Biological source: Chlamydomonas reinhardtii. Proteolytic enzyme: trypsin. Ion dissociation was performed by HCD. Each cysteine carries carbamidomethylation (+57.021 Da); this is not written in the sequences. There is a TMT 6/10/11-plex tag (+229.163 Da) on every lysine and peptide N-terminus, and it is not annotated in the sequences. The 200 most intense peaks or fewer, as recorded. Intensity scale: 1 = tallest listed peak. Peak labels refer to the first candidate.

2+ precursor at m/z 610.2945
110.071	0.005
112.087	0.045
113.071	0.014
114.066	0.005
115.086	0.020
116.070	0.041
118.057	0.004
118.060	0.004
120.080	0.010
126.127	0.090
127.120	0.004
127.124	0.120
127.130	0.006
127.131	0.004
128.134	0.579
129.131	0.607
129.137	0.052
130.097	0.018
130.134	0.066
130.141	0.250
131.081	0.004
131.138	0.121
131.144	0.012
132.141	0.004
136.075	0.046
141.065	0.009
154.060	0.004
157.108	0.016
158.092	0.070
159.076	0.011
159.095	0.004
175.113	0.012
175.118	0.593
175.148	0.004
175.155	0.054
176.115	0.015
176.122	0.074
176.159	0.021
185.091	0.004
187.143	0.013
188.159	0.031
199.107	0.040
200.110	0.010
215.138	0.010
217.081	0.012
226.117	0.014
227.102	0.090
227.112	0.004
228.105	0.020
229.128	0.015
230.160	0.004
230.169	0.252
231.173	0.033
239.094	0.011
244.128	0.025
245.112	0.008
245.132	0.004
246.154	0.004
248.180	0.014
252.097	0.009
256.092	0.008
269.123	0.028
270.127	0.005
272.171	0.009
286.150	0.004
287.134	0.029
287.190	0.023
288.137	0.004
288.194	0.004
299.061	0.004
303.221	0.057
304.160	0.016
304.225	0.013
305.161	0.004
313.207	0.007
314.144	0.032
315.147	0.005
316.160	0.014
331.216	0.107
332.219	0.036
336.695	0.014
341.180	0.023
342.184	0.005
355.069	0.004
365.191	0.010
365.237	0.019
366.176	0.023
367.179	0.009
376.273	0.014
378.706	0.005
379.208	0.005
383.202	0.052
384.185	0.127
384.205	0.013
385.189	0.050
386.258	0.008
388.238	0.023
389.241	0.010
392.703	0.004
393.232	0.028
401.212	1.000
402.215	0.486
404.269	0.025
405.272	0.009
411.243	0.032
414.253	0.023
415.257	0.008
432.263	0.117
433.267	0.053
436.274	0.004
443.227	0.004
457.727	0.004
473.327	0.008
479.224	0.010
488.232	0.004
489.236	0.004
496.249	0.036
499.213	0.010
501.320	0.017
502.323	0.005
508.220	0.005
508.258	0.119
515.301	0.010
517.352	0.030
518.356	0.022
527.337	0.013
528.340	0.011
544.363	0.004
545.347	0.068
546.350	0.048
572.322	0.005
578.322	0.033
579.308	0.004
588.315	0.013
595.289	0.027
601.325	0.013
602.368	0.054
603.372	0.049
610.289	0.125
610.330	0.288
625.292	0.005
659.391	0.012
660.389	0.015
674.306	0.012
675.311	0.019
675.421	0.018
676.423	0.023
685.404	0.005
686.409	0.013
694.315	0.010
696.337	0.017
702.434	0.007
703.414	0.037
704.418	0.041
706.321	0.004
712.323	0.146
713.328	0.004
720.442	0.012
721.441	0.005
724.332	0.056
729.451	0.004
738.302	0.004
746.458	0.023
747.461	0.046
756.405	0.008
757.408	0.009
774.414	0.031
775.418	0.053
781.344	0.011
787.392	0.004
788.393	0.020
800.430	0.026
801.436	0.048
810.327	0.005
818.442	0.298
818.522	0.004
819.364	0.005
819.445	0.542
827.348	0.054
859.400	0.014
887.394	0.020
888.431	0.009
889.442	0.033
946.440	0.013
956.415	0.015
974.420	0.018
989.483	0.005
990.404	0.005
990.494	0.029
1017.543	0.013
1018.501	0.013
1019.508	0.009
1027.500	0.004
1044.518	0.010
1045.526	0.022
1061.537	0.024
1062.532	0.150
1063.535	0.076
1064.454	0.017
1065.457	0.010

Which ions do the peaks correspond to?
175.118: y1, 246.154: y2, 496.249: y4, 625.292: y5, 712.323: y6, 827.348: y7, 393.232: b1, 508.258: b2, 595.289: b3, 724.332: b4, 887.394: b5, 974.420: b6, 157.108: y1-H2O, 158.092: y1-NH3, 229.128: y2-NH3, 316.160: y3-NH3, 479.224: y4-NH3, 694.315: y6-H2O, 810.327: y7-NH3, 706.321: b4-H2O, 956.415: b6-H2O, 365.237: a1, 696.337: a4, 859.400: a5, 610.289: prec(2+), 112.087: immonium R-NH3, 136.075: immonium Y, 230.169: intact tag, 126.127: tag reporter, 127.120: tag reporter, 127.124: tag reporter, 127.130: tag reporter, 127.131: tag reporter, 128.134: tag reporter, 129.131: tag reporter, 129.137: tag reporter, 130.134: tag reporter, 130.141: tag reporter, 131.138: tag reporter, 131.144: tag reporter, 132.141: tag reporter 13C, 159.095: y1-NH3 13C, 231.173: intact tag 13C, 713.328: y6 13C

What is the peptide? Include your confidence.
YDSEYSAR 0.99
Another precursor seems to contribute: TTLGTDPER/2 at m/z 609.83, with 304.160: y2, 401.212: y3, 432.263: b2, 545.347: b3, 602.368: b4, 674.306: y6, 703.414: b5, 787.392: y7, 818.442: b6